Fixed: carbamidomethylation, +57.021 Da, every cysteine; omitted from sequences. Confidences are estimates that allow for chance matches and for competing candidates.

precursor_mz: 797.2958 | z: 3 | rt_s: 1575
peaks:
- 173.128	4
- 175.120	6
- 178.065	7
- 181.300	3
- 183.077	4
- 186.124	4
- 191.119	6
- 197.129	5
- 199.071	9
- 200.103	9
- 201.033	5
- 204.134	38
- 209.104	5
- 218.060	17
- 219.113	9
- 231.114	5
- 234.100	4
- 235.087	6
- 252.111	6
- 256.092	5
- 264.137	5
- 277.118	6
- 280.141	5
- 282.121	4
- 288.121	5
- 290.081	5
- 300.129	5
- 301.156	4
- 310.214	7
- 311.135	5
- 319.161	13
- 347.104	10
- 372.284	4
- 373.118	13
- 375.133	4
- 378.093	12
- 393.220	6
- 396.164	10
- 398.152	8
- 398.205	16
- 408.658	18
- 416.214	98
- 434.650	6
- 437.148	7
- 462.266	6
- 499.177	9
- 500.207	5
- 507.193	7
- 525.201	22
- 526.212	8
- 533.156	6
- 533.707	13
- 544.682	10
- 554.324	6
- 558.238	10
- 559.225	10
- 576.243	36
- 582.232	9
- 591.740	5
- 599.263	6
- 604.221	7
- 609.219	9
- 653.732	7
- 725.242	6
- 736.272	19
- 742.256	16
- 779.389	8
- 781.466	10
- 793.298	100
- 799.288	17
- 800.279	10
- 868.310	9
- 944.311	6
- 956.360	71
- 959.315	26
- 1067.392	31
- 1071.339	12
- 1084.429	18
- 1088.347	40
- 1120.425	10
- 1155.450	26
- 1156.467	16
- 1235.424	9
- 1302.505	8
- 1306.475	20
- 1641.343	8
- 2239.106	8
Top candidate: GSHNEGCGCEFAQYGCCPDGK
Estimated confidence: almost certain
Modifications: only the fixed ones; Monoisotopic mass: 2388.8616 Da; Error: +1.6 ppm; Matched intensity: 74%; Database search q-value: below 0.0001; Precursor neutral mass: 2388.866 Da
Fragment ions: {"186.124": "y2-H2O", "191.119": "int FA-CO", "200.103": "int AQ", "204.134": "y2", "218.060": "int GC", "219.113": "int FA", "252.111": "int HN", "277.118": "int EF", "282.121": "b3", "290.081": "int CE", "301.156": "y3-H2O", "319.161": "y3", "347.104": "int EGC", "373.118": "int CPD", "378.093": "int CGC", "396.164": "b4", "398.205": "y4-H2O", "416.214": "y4", "437.148": "int CEF", "507.193": "b5-H2O", "525.201": "b5", "533.707": "y9-H2O 2+", "544.682": "b10 2+", "558.238": "y5-H2O", "559.225": "y5-NH3", "576.243": "y5", "582.232": "b6", "609.219": "b11-H2O 2+", "653.732": "b12 2+", "725.242": "b7-NH3", "736.272": "y6", "742.256": "b7", "793.298": "y7", "799.288": "b8", "956.360": "y8", "959.315": "b9", "1067.392": "y9-NH3", "1071.339": "b10-NH3", "1084.429": "y9", "1088.347": "b10", "1155.450": "y10", "1235.424": "b11", "1302.505": "y11", "1306.475": "b12"}

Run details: For digestion, trypsin was used. Dissociation method: HCD.